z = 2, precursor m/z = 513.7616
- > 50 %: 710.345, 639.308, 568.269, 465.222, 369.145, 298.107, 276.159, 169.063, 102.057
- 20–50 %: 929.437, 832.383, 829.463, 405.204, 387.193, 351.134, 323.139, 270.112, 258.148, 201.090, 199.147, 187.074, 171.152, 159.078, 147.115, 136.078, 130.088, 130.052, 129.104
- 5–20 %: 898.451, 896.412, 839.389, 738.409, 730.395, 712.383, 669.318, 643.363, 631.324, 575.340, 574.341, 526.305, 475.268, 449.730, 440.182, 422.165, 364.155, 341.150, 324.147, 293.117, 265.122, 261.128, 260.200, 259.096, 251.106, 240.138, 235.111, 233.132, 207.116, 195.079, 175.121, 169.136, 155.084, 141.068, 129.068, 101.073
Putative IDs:
1. GAGEWHELK: fairly high, 90%
PTMs: none
Elemental formula: C46H67N13O14
Precursor error: +15.2 ppm
Bonds covered: 5 of 8
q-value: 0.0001
From protein: Class I SAM-dependent methyltransferase (RAK27_05880, A0AAW9K0X9)
Species: Carnobacterium maltaromaticum
Assignments: 101.073 -> a2 | 102.057 -> Imm-E | 129.068 -> b2 | 129.104 -> y1-H2O | 130.088 -> y1-NH3 | 147.115 -> y1 | 260.200 -> y2 | 449.730 -> y7²⁺ | 526.305 -> y4 | 712.383 -> y5 | 898.451 -> y7

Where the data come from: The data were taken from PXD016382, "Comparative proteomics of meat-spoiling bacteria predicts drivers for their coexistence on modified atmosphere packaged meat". Conditions of this sample: material: bacterial cells; medium: meat simulation medium; time: exponential growth phase. Enzyme: trypsin. Instrument used: Q Exactive HF-X. Fragmentation used: HCD.